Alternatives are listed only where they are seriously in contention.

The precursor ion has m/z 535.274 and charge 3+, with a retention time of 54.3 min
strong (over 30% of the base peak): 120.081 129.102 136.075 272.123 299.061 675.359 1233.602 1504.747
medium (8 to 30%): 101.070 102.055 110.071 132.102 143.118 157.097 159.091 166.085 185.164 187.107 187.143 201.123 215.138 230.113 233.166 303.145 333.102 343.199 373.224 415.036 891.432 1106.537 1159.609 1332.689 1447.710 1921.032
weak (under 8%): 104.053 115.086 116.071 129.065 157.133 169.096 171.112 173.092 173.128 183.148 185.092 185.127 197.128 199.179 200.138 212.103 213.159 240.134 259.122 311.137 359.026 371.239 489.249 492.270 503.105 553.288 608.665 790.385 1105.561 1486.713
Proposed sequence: VGDVGATITDPFKHF - 0.99
Modifications: none
Bonds covered: 9 of 14
Assignments: y1 at 166.085, y2 at 303.145, y5 at 675.359, y6 at 790.385, y7 at 891.432, y9 at 1105.561, y9^2+ at 553.288, y12 at 1332.689, y13 at 1447.710, y14 at 1504.747, b2 at 157.097, b3 at 272.123, y14-H2O at 1486.713, a2 at 129.102, int(GA-CO) at 101.070, int(GA) at 129.065, int(AT) at 173.092, int(TI-CO) at 187.143, int(TI-H2O) at 197.128, int(GAT-H2O) at 212.103, int(TI) at 215.138, int(GAT) at 230.113, int(GATI) at 343.199, int(PFK) at 373.224, H immonium at 110.071, F immonium at 120.081

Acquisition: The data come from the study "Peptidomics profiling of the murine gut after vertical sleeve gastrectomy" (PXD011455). Taxonomy: Mus musculus. No protease digestion was performed before the peptides were measured. MS used: Q Exactive.